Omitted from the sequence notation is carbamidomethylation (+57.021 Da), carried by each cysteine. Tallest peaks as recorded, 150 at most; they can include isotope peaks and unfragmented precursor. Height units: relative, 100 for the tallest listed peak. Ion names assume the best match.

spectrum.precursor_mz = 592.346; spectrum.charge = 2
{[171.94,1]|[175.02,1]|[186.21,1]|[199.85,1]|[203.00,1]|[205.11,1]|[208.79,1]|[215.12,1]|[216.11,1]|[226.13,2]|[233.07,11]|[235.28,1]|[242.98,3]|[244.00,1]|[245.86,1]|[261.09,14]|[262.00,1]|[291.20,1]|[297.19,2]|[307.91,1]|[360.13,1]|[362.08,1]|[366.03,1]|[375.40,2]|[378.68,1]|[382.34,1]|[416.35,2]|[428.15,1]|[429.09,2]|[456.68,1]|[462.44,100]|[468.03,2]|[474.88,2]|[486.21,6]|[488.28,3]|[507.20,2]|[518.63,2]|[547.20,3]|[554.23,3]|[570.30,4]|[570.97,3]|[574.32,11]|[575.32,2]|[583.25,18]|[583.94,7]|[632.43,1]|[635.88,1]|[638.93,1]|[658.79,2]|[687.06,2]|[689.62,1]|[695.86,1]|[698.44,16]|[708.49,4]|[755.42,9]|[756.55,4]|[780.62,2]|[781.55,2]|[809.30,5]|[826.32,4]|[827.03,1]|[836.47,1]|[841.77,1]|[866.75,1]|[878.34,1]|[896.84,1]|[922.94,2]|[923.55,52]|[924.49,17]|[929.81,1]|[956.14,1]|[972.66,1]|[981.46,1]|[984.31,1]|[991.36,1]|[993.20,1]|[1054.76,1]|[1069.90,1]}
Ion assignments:
y4+ 488.28
y6+ 698.44
y7+ 755.42
y9+ 923.55
y9++ 462.44
b2+ 261.09
b4+ 429.09
b5+ 486.21
b6+ 583.25
b8+ 809.30
b2-H2O+ 242.98
a2+ 233.07
y7+ isotope 756.55
y9+ isotope 924.49
Peptide call: [Delta:H(2)C(2)]-FSPAGPILSIR (0.85)
Modifications: an acetaldehyde adduct on the N-terminus
Calculated mass: 1182.6761 Da
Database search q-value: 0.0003
Residues whose order the peaks leave open: F1-S2, P3-A4, S9-R11

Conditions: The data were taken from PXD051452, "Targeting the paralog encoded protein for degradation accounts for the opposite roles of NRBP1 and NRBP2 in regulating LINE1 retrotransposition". This one is from Homo sapiens. Sample conditions: strain: MCF-7; material: cells; extract: immunoprecipitate, in-gel trypsin digest. Protease used: trypsin. Fragment m/z values are accurate only to about 0.5.